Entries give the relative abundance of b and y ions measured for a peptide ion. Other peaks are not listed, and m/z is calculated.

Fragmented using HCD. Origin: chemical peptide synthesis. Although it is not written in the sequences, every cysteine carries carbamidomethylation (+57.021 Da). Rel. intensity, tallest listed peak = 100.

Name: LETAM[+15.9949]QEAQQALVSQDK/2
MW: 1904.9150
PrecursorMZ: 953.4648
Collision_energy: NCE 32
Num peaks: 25
147.113 6 y1
243.134 22 b2
262.140 23 y2
344.182 11 b3
390.198 9 y3
415.219 6 b4
477.230 100 y4
562.254 5 b5
576.299 38 y5
689.383 24 y6
690.313 2 b6
746.359 2 y13^2
760.420 27 y7
819.355 5 b7
888.479 14 y8
890.392 3 b8
1016.537 15 y9
1018.451 2 b9
1087.574 33 y10
1146.510 2 b10
1216.617 23 y11
1330.631 2 b12
1344.675 15 y12
1491.711 5 y13
1562.748 2 y14

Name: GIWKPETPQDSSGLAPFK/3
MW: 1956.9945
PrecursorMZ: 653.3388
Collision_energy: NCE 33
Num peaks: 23
147.113 17 y1
171.113 17 b2
294.181 16 y2
357.192 11 b3
391.234 100 y3
403.724 2 y8^2
455.245 2 b8^2
462.271 30 y4
573.793 23 y11^2
575.355 3 y5
624.317 7 y12^2
632.377 26 y6
711.382 11 b6
719.409 26 y7
737.365 11 y14^2
801.412 3 y15^2
806.441 31 y8
812.430 33 b7
921.468 49 y9
1049.526 14 y10
1146.579 14 y11
1247.627 3 y12
1473.722 8 y14

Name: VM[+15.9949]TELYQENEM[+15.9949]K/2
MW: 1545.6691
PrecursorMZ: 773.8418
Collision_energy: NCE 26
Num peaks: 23
147.113 5 y1
247.111 67 b2
294.148 11 y2
348.159 19 b3
423.191 5 y3
477.201 22 b4
537.234 17 y4
590.285 15 b5
650.790 5 y10^2
666.276 21 y5
724.308 16 y11^2
753.349 9 b6
794.335 34 y6
881.407 5 b7
957.398 71 y7
1010.450 4 b8
1070.482 48 y8
1124.493 2 b9
1199.525 25 y9
1253.535 3 b10
1300.573 100 y10
1400.571 1 b11
1447.608 1 y11

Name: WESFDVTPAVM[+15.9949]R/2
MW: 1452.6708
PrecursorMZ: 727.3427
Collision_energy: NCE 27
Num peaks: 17
175.119 5 y1
316.129 89 b2
322.154 8 y2
403.161 29 b3
421.223 3 y3
492.260 4 y4
569.782 1 y10^2
589.313 100 y5
665.257 11 b5
690.360 93 y6
764.325 7 b6
789.429 37 y7
865.373 3 b7
904.456 40 y8
1051.524 22 y9
1138.556 79 y10
1267.599 10 y11

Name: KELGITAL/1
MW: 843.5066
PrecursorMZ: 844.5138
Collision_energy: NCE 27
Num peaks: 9
258.145 9 b2
304.187 5 y3
371.229 20 b3
428.250 6 b4
541.334 100 b5
587.376 23 y6
642.382 49 b6
713.419 82 b7
716.419 10 y7

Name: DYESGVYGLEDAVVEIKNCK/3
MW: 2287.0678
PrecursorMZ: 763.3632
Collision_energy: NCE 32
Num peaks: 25
147.113 13 y1
279.098 100 b2
307.143 19 y2
408.140 35 b3
421.186 39 y3
495.172 3 b4
549.281 48 y4
552.194 10 b5
651.262 6 b6
652.829 13 y11^2
662.365 35 y5
709.371 19 y12^2
737.882 58 y13^2
791.408 48 y6
819.414 87 y14^2
868.948 13 y15^2
890.476 74 y7
897.459 23 y16^2
940.975 42 y17^2
989.545 29 y8
1005.496 19 y18^2
1060.582 23 y9
1175.609 29 y10
1304.651 26 y11
1474.757 10 y13

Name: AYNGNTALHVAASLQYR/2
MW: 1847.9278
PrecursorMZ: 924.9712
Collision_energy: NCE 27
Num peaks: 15
666.357 17 y5
737.394 25 y6
750.900 17 y14^2
807.921 42 y15^2
808.431 100 y7
889.453 8 y16^2
907.500 58 y8
942.443 33 b9
1041.511 33 b10
1044.558 83 y9
1112.548 17 b11
1157.643 42 y10
1183.585 8 b12
1228.680 25 y11
1329.727 17 y12